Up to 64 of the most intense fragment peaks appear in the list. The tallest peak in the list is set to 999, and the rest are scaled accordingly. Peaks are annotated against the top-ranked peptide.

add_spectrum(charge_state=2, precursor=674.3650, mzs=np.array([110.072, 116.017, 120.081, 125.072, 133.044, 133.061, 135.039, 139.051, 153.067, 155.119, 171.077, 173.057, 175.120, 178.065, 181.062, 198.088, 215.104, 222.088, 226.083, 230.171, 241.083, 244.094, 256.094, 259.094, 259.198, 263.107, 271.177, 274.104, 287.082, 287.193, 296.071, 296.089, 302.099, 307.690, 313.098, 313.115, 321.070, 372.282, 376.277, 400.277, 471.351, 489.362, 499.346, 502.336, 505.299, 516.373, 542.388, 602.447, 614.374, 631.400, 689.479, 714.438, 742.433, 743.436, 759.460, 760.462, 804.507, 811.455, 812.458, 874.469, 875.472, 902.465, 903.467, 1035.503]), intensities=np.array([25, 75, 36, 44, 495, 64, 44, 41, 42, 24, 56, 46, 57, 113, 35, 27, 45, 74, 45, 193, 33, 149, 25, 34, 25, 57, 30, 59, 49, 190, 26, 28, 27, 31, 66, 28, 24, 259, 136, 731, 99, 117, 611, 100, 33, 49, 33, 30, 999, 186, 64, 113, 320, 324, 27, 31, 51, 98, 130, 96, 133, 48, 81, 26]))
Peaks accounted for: immonium C(cam) = 133.04, y1 = 175.12, intact tag = 230.17, a1 = 259.20, b1 = 287.19, a2 = 372.28, b2 = 400.28, a3 = 471.35, b3 = 499.35, b5 = 714.44, b6 = 874.47
ID: [+229.1629]-GLVNTC[+57.0215]LWR, strong
Molecular formula: C57[13C]4H99N16[15N]O15S
Precursor error: -13.1 ppm
Explained intensity: 39%
Backbone bonds with an ion: 6 of 8
Residues the ladder does not order: N4-T5, L7-W8

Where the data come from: Biological source: Mus musculus. The sample: strain: C57BL/6J; material: pancreatic islets.